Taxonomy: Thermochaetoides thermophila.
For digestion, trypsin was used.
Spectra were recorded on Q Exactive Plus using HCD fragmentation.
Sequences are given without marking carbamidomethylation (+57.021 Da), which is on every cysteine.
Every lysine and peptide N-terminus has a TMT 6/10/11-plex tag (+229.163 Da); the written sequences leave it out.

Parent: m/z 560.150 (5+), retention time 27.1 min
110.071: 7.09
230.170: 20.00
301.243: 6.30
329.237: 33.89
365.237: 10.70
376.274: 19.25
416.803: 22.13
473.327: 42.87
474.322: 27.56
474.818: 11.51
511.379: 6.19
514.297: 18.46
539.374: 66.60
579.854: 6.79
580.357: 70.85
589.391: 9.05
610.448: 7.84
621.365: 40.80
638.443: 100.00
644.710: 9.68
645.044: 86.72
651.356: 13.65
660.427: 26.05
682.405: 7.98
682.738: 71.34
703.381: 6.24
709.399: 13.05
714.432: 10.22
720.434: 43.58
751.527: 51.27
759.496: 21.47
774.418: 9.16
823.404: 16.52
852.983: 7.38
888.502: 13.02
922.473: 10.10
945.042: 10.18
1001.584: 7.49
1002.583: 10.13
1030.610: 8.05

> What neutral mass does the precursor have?
Take the m/z, subtract 1.00728, multiply what remains by 5, and you get 2795.714 Da.

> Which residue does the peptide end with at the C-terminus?
Lysine, symbol K.

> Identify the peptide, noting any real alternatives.
VPLVLLASKEEPDDKVK
ID confidence: 99%

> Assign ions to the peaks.
376.274 y1
416.803 y3 2+
474.322 y4 2+
580.357 y6 2+
709.399 y8 2+
621.365 y10 3+
645.044 y11 3+
682.738 y12 3+
720.434 y13 3+
329.237 b1
539.374 b3
638.443 b4
751.527 b5
301.243 a1
511.379 a3
610.448 a4
703.381 int SKEE
230.170 cleaved tag
Probably mixed in: VIFAVVGDHPELR/3 at m/z 560.99, with y4 514.297, b3 589.391, y5 651.356, b4 660.427, b5 759.496, y7 823.404, y8 922.473, b8 1030.610